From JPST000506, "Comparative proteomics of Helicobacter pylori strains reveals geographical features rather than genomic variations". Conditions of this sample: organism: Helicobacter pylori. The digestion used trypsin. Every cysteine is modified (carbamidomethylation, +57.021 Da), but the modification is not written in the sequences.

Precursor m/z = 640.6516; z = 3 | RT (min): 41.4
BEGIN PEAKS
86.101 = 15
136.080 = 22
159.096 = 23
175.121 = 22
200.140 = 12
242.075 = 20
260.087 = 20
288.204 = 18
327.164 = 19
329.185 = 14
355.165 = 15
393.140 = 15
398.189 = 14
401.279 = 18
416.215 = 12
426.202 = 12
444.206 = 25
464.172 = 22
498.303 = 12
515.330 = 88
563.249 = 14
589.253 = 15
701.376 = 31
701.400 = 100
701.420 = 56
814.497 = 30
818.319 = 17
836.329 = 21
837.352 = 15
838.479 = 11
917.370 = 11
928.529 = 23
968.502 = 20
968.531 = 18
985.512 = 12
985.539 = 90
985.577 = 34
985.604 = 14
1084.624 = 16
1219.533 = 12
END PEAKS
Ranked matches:
* N(deam)GSIAYNDVGNLWNIIR (0.98)
PTMs: deamidation on N1 | Elemental formula: C85H130N24O27 | Precursor error: -10.8 ppm | Share of listed intensity explained: 64% | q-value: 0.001
Fragment ions: [(175.121, "y1"), (242.075, "b3-H2O"), (260.087, "b3"), (288.204, "y2"), (355.165, "b4-H2O"), (393.140, "int(YND)"), (401.279, "y3"), (416.215, "a5"), (426.202, "b5-H2O"), (444.206, "b5"), (464.172, "int(AYND)"), (498.303, "y4-NH3"), (515.330, "y4"), (589.253, "b6-H2O"), (701.400, "y5"), (814.497, "y6"), (818.319, "b8-H2O"), (836.329, "b8"), (928.529, "y7"), (968.531, "y8-NH3"), (985.539, "y8"), (1084.624, "y9")]